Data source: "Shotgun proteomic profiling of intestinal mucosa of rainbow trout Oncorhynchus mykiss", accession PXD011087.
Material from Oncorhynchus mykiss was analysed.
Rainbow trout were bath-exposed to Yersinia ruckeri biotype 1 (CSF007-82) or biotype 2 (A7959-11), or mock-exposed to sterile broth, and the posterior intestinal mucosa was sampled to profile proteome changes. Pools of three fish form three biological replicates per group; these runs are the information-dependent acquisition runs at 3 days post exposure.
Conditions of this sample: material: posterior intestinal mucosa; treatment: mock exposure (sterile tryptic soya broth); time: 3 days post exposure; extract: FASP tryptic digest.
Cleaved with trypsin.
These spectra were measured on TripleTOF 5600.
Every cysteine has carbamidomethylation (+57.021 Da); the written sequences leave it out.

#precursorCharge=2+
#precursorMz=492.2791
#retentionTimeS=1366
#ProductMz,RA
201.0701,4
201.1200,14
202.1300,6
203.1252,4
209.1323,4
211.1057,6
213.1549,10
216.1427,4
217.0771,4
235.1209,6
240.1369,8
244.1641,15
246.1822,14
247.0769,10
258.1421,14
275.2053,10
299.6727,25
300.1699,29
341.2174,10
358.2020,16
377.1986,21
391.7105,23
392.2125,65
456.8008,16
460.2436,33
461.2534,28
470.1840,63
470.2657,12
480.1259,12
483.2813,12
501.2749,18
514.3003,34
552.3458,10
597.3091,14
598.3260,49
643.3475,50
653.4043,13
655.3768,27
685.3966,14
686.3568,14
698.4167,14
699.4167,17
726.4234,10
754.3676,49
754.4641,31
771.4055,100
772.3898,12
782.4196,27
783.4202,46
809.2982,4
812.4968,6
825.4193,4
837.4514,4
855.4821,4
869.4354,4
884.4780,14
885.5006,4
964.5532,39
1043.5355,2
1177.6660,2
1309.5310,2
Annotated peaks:
| m/z | ion |
|---|---|
| 244.1641 | y2 |
| 341.2174 | b3 |
| 358.2020 | y3 |
| 377.1986 | y7-H2O^2 |
| 470.2657 | b4 |
| 483.2813 | precursor-H2O^2 |
| 514.3003 | y5 |
| 643.3475 | y6 |
| 754.3676 | y7-NH3 |
| 771.4055 | y7 |
| 837.4514 | b8 |
| 884.4780 | y8 |
Top hit: VLQEGVNPK
ID confidence: 99%
Calculated mass: 982.5447 Da
Cleavages seen: 7 of 8
Precursor neutral mass: 982.544 Da